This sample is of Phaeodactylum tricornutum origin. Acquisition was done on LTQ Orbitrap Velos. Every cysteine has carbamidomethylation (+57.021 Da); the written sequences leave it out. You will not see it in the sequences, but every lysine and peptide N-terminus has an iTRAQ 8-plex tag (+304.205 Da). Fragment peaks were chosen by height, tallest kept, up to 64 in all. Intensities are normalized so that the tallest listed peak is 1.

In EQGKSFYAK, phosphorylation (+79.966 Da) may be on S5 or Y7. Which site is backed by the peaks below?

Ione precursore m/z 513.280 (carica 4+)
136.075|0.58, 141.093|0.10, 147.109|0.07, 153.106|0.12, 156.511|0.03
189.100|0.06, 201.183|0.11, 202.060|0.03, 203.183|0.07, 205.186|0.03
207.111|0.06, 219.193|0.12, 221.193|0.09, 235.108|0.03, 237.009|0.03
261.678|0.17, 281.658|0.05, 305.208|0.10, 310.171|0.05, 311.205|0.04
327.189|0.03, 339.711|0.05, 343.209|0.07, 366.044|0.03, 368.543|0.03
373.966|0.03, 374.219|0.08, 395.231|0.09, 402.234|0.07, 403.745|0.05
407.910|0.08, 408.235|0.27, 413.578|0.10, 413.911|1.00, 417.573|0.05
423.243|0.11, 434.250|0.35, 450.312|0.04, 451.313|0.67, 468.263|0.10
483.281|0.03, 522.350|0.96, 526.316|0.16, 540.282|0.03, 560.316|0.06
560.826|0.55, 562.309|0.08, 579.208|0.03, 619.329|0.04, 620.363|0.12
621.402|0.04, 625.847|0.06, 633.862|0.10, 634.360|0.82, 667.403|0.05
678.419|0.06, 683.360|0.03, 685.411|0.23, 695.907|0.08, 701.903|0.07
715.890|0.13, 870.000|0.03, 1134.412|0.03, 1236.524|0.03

S5 bears the modification, and the peptide is EQGKS(+79.97)FYAK. The site that agrees with y3++ at 343.209 and y3 at 685.411 is S5 and not Y7.

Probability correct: 99%
Peak assignments:
451.31  y1
522.35  y2
261.68  y2++
685.41  y3
343.21  y3++
434.25  b1
562.31  b2
619.33  b3
526.32  b4++
667.40  y6-H3PO4++
695.91  y7-H3PO4++
560.83  b5-H3PO4++
634.36  b6-H3PO4++
715.89  b7-H3PO4++
207.11  internal YA-CO
235.11  internal YA
136.08  imm. Y
305.21  tag ion